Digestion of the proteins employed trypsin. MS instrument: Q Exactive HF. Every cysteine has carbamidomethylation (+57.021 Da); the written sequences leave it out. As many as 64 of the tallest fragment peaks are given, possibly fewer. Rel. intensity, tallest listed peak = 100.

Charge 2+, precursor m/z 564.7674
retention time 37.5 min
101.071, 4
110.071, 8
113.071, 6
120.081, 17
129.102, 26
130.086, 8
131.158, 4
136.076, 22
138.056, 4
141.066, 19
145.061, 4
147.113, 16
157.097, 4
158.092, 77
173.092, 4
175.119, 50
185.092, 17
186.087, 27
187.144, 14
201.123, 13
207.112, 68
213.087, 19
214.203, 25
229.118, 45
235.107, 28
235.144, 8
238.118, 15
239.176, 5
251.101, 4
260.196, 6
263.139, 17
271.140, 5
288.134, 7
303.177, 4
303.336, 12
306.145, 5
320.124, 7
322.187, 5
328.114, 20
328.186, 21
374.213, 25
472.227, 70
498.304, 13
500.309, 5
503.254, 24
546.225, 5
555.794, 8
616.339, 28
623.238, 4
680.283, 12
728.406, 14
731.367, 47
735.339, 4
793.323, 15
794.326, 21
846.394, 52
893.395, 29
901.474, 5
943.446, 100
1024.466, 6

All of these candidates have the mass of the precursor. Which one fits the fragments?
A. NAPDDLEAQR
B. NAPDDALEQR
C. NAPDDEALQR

Candidate A, NAPDDLEAQR.

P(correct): 99%
Fragment matches:
- y1, 175.119
- y2, 303.177
- y3, 374.213
- y4, 503.254
- y5, 616.339
- y6, 731.367
- y7, 846.394
- y8, 943.446
- y8(2+), 472.227
- b2, 186.087
- a2, 158.092
- int PD-CO, 185.092
- int DL-CO, 201.123
- int PD, 213.087
- int DL, 229.118
- int PDD, 328.114
- immonium Q, 101.071